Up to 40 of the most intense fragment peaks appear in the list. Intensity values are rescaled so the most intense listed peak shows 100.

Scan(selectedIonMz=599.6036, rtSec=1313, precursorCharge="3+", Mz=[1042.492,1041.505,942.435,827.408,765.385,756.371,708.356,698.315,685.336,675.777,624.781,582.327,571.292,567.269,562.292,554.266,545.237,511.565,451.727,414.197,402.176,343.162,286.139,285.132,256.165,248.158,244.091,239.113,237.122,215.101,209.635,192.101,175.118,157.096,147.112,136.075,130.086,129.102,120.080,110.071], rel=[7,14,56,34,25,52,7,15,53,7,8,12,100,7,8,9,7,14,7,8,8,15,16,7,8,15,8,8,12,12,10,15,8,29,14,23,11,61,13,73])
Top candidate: YTHFDSGSHGFNAQTK (confidence 0.99)
Modifications: none | Elemental formula: C79H109N23O26 | Explained intensity: 39% | Order not shown by the fragments: Y1-T2, S6-S8, F11-N12, A13-Q14
Ion assignments: 110.07 -> imm(H); 120.08 -> imm(F); 129.10 -> y1-H2O; 130.09 -> y1-NH3; 136.08 -> imm(Y); 147.11 -> y1; 237.12 -> a2; 248.16 -> y2; 402.18 -> b3; 451.73 -> y8++; 511.57 -> y14+++; 567.27 -> y11++; 624.78 -> y12++; 675.78 -> b12++; 698.32 -> y13++; 708.36 -> y6; 765.39 -> y7
Probable second peptide in the scan: GVVDAANPANNR, charge 2, m/z 599.30; its peaks: 157.10 -> b2; 175.12 -> y1; 256.17 -> b3; 571.29 -> y5; 685.34 -> y6; 756.37 -> y7; 827.41 -> y8; 942.44 -> y9; 1041.51 -> y10

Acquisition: Enzyme used for proteolysis: trypsin. Instrument | Q Exactive HF.